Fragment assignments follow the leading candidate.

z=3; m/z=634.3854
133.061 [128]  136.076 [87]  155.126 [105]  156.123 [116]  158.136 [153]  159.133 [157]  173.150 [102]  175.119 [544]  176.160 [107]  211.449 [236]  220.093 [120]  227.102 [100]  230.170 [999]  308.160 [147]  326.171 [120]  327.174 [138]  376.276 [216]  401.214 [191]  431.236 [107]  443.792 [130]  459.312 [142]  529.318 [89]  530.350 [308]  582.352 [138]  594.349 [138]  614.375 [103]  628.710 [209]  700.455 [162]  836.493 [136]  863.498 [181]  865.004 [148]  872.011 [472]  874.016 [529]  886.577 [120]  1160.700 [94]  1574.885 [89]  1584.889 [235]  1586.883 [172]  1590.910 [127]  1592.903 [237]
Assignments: 175.119 y1, 230.170 intact tag, 401.214 y3, 443.792 b4^2, 628.710 prec-NH3^3, 886.577 b4
Interpretation: (tmt)-GK(tmt)LEEQK(tmt)PER
Probability: 90%
Elemental formula: C75[13C]12H148N19[15N]3O24
Explained intensity: 28%
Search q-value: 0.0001
Protein: Translationally-controlled tumor protein (Tpt1, P63028)
Protein's organism: Mus musculus

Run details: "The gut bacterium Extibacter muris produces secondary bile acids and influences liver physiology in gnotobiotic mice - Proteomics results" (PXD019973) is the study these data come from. The sample was sourced from Mus musculus. Mice were colonized from birth with the minimal microbiota Oligo-MM with or without Extibacter muris and fed a low-fat or high-fat diet for eight weeks. Liver proteomes were measured by TMT-labelled untargeted proteomics to assess the effect of E. muris colonization. The digesting enzyme was trypsin. Instrument = Q Exactive HF.